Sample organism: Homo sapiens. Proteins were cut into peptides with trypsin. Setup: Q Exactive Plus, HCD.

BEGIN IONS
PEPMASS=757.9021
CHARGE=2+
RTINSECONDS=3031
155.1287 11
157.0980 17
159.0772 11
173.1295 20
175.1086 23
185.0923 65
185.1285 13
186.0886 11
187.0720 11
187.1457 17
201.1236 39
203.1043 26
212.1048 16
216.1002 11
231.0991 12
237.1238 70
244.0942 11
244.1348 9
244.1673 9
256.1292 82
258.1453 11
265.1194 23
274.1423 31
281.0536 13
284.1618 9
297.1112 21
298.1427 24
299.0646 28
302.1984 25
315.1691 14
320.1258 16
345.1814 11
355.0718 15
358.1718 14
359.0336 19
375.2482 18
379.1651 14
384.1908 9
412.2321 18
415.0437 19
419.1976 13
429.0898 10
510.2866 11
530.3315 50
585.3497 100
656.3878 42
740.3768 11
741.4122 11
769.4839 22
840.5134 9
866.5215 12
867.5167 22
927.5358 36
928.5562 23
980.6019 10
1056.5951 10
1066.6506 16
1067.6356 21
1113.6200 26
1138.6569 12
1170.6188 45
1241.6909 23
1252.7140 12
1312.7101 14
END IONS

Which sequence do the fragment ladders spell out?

For the precursor at m/z 757.9021 in charge state 2+, the neutral mass is 1513.790 Da.

y-ion series, C-terminus onward, starting at 19.018 (water plus a proton):
y1 155.1287: +136.1109 = K(+8.01)
y2 302.1984: +147.0697 = F
y 585.3497: +283.1513 = a gap (could be P + W, in either order)
y 656.3878: +71.0381 = A
y 769.4839: +113.0961 = L/I
y 840.5134: +71.0295 = A
y 927.5358: +87.0224 = S
y 1056.5951: +129.0593 = E
y 1113.6200: +57.0249 = G
y 1241.6909: +128.0709 = a gap (could be Q, or A + G, in either order)
y 1312.7101: +71.0192 = A
What is left from the last y ion to MH+: 202.09 = a gap (could be A + M, or C + V, or T + T, in either order)

The b ladder begins at 1.007 (a proton) and is read from the N-terminus:
b2 203.1043: +202.0970 = a gap (could be A + M, or C + V, or T + T, in either order)
b3 274.1423: +71.0380 = A
b4 345.1814: +71.0391 = A

Between the cleavages of b 345.1814 and y 1113.6200, by the precursor mass: 57.00 = G

Sequence with mass gaps: <gap 202.0970>AAGGESALA<gap 283.1513>FK[+8.0142]. Leu and Ile weigh the same, so both are written L.

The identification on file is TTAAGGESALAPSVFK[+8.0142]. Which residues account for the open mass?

TT accounts for the 202.0970 gap (calc. 202.095).
PSV accounts for the 283.1513 gap (calc. 283.153).
Total: 1513.787 Da calculated, 1513.790 Da from the precursor.

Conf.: 0.99
Annotation:
585.3497  y5
256.1292  b3-H2O
185.0923  b2-H2O
1170.6188  y12
656.3878  y6
927.5358  y9
274.1423  b3
203.1043  b2
1113.6200  y11
302.1984  y2
175.1086  a2
1241.6909  y13
769.4839  y7
1312.7101  y14
185.1285  internal AL
159.0772  internal SA
187.0720  internal GE
155.1287  y1
186.0886  internal AGG
244.0942  internal GGE
345.1814  b4
1056.5951  y10
840.5134  y8
284.1618  internal PSV
384.1908  b5-H2O